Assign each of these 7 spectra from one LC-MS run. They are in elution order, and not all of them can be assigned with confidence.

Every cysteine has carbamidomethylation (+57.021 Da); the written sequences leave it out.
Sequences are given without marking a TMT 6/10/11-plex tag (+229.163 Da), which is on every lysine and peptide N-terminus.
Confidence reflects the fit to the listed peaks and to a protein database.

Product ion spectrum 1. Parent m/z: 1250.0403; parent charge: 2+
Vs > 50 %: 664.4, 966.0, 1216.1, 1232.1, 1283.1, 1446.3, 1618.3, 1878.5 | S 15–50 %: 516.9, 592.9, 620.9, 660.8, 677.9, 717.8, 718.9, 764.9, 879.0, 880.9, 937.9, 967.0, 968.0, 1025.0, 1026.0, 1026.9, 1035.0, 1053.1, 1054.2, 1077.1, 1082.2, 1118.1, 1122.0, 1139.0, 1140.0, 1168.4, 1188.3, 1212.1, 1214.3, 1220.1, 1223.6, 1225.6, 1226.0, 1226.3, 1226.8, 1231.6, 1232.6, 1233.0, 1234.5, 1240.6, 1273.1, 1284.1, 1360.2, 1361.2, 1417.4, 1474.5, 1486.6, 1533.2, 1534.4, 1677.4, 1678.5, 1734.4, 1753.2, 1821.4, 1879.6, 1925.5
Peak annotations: 516.9 y7, 660.8 y9 +SG, 880.9 y11 +YG, 968.0 y12 +S, 1025.0 y13 +G, 1082.2 y14 +G, 1139.0 y15 +G, 1226.3 y16 +S, 1283.1 y17 +G, 1446.3 y18 +Y, 1533.2 y19 +S, 1677.4 y21 +GS, 1734.4 y22 +G, 1821.4 y23 +S, 1878.5 y24 +G, 620.9 b5, 677.9 b6 +G, 764.9 b7 +S, 879.0 b9 +GG, 966.0 b10 +S, 1053.1 b11 +S, 1216.1 b12 +Y, 1273.1 b13 +G, 1360.2 b14 +S, 1417.4 b15 +G, 1474.5 b16 +G, 1618.3 b18 +GS, 1925.5 b21 +YGS, 1188.3 a12, 1240.6 precursor-H2O++, 967.0 b10 isotope, 1026.0 y13 isotope, 1054.2 b11 isotope, 1284.1 y17 isotope, 1361.2 b14 isotope, 1534.4 y19 isotope, 1678.5 y21 isotope, 1879.6 y24 isotope
Hits:
- GGGGYGSGGSSYGSGGGSYGSGGGGGGGR (0.99)
Molecular formula: C97[13C]4H148N33[15N]O41 | Precursor mass error: +0.6 ppm | Cleavages seen: 17 of 28 | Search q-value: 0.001 | Taxon: Homo sapiens

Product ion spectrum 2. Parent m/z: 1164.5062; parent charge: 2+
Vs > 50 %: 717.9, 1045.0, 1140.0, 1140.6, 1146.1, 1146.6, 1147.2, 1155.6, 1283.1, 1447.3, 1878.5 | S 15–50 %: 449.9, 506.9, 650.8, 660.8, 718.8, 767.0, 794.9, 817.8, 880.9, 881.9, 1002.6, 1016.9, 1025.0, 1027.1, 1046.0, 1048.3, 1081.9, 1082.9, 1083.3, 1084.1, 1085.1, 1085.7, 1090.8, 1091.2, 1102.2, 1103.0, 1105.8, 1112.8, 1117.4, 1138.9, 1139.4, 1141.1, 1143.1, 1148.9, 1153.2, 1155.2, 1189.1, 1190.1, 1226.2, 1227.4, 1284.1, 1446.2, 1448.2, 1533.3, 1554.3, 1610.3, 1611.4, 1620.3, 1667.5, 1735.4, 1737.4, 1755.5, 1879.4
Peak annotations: 717.9 y10, 880.9 y11 +Y, 1025.0 y13 +GS, 1139.4 y15 +GG, 1226.2 y16 +S, 1283.1 y17 +G, 1446.2 y18 +Y, 1533.3 y19 +S, 1620.3 y20 +S, 1878.5 y24, 449.9 b2 +GY, 506.9 b3 +G, 794.9 b7, 881.9 b8 +S, 1045.0 b9 +Y, 1102.2 b10 +G, 1189.1 b11 +S, 1447.3 b15, 1610.3 b16 +Y, 1667.5 b17 +G, 1027.1 b9-H2O, 1084.1 b10-H2O, 767.0 a7 or y19++, 1155.2 precursor-H2O++, 718.8 y10 isotope, 1046.0 b9 isotope, 1085.1 b10-H2O isotope, 1103.0 b10 isotope, 1284.1 y17 isotope, 1448.2 b15 isotope, 1879.4 y24 isotope
Hits:
- GYGSGGSSYGSGGGSYGSGGGGGGGR (0.99)
Molecular formula: C91[13C]4H139N30[15N]O38 | Precursor mass error: -1.0 ppm | Cleavages seen: 12 of 25 | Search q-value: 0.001 | Taxon: Homo sapiens

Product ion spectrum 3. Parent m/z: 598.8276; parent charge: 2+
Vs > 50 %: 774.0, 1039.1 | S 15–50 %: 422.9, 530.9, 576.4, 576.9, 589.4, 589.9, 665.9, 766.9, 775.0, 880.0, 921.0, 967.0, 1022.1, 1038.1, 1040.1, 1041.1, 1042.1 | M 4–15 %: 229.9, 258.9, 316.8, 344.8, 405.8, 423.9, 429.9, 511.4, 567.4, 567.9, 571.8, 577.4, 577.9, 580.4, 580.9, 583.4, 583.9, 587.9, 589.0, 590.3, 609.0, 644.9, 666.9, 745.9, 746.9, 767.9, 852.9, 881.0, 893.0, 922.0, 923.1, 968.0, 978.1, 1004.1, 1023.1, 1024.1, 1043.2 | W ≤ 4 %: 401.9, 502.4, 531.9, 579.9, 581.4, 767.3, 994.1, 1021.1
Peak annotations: 422.9 y3 +FTR, 609.0 y5 +GE, 665.9 y6 +G, 766.9 y7 +T, 880.0 y8 +I, 316.8 b1 +S, 429.9 b2 +I, 530.9 b3 +T, 587.9 b4 +G, 644.9 b5 +G, 774.0 b6 +E, 921.0 b7 +F, 1022.1 b8 +T, 405.8 y3-NH3, 1004.1 b8-H2O, 401.9 a2, 994.1 a8, 589.4 precursor-H2O++, 423.9 y3 isotope, 531.9 b3 isotope, 666.9 y6 isotope, 775.0 b6 isotope, 881.0 y8 isotope, 922.0 b7 isotope, 1023.1 b8 isotope
Hits:
- SITGGEFTR (0.99)
Molecular formula: C49[13C]4H86N13[15N]O17 | Precursor mass error: +0.5 ppm | Cleavages seen: 8 of 8 | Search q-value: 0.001 | Taxon: Homo sapiens

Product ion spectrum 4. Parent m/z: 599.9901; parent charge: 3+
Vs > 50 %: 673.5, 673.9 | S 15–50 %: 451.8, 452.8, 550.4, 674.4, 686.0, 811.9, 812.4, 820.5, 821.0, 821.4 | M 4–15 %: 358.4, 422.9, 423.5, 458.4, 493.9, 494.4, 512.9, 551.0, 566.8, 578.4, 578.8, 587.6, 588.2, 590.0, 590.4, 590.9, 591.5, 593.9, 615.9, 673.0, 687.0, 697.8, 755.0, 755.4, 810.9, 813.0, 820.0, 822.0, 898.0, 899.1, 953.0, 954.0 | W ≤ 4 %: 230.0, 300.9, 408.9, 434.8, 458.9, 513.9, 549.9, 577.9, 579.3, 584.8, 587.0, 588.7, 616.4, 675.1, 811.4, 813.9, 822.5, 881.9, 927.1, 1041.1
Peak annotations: 451.8 y3 +YNR, 811.4 y6 +IMD, 587.6 b1 +K, 494.4 b5++, 551.0 b6++ +I, 616.4 b7++ +M, 673.5 b8++ +D, 755.4 b9++ +Y, 812.4 b10++ +N
Hits:
- KQ[Deamidated]EAAIMDYNR (0.65)
- KQEAAIMDYN[Deamidated]R (0.10)
These differ only in where the modification sits.

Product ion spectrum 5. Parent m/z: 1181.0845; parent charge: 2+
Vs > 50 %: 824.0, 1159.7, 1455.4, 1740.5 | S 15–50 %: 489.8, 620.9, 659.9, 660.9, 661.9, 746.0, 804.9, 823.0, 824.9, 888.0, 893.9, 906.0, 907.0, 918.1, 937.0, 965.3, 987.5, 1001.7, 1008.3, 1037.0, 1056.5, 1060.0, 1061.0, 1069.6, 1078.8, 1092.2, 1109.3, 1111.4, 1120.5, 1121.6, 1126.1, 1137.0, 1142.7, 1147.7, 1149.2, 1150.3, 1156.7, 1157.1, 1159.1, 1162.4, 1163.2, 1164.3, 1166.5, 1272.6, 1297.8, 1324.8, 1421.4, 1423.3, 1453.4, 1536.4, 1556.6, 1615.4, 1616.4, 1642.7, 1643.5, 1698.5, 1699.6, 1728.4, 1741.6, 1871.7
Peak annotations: nothing assigned
Hits: no peptide assigned

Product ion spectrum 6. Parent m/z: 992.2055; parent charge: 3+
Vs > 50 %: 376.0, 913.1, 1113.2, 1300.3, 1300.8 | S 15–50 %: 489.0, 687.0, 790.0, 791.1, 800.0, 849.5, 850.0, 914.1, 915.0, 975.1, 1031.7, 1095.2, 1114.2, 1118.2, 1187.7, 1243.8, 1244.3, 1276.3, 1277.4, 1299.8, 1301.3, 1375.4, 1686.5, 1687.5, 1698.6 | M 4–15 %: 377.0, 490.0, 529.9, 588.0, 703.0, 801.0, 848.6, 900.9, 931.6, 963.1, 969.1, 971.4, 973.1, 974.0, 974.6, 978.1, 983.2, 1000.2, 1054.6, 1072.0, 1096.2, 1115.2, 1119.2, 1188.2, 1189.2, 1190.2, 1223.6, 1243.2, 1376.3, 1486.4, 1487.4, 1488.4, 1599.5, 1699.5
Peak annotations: 376.0 y1 +K, 489.0 y2 +I, 703.0 y4 +DV, 790.0 y5 +S, 1118.2 y8 +NDV, 1276.3 y10 +SA, 1375.4 y11 +V, 931.6 y16++, 1031.7 y18++ +SI, 687.0 b4, 913.1 b6 +II, 1000.2 b7 +S, 1113.2 b8 +I, 1599.5 b13, 1698.6 b14 +V, 850.0 b14++, 1243.8 b22++, 1300.3 b23++ +I, 983.2 b7-NH3, 588.0 b3 or y3, 800.0 b5 or b13++, 377.0 y1 isotope, 490.0 y2 isotope, 914.1 b6 isotope, 1114.2 b8 isotope, 1119.2 y8 isotope, 1277.4 y10 isotope, 1376.3 y11 isotope, 1699.5 b14 isotope
Hits:
- ENDVIISIN[Deamidated]GQSVVSANDVSDVIK (0.60)
- ENDVIISINGQSVVSAN[Deamidated]DVSDVIK (0.15)
- ENDVIISINGQ[Deamidated]SVVSANDVSDVIK (0.10)
These differ only in where the modification sits.
Taxon: Homo sapiens

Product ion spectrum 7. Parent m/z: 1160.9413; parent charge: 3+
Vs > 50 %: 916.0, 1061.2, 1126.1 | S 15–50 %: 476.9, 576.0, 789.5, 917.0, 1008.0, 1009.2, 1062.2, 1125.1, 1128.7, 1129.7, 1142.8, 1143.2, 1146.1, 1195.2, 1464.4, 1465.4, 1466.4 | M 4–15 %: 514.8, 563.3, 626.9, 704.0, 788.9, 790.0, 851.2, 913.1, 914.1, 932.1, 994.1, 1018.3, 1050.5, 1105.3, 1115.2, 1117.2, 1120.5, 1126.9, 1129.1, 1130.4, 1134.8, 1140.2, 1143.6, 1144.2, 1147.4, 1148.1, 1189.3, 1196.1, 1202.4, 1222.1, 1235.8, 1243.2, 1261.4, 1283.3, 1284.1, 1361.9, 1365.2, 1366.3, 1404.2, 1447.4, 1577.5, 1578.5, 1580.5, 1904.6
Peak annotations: nothing assigned
Hits: none found

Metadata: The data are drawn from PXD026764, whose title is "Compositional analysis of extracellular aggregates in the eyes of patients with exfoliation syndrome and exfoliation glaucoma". The sample is from Homo sapiens. Lens capsule and aqueous humor from cataract surgery patients with exfoliation syndrome or exfoliation glaucoma were compared with cataract controls using TMT proteomics. The aim was to define the composition of exfoliation material and find biomarkers. Capsules decellularized, lysed in SDS, S-trap trypsin digestion, TMT 11-plex labeling, pH 9 reversed-phase step elution by ACN percentage, then low-pH C18 nanoLC on Orbitrap Fusion with MS3 reporter detection. Experimental condition: material: lens capsule; fraction: 21% acetonitrile elution step. Cleavage enzyme: trypsin. The spectra come from Orbitrap Fusion, and fragmentation was by CID. Expect fragment mass errors of up to 0.5 m/z.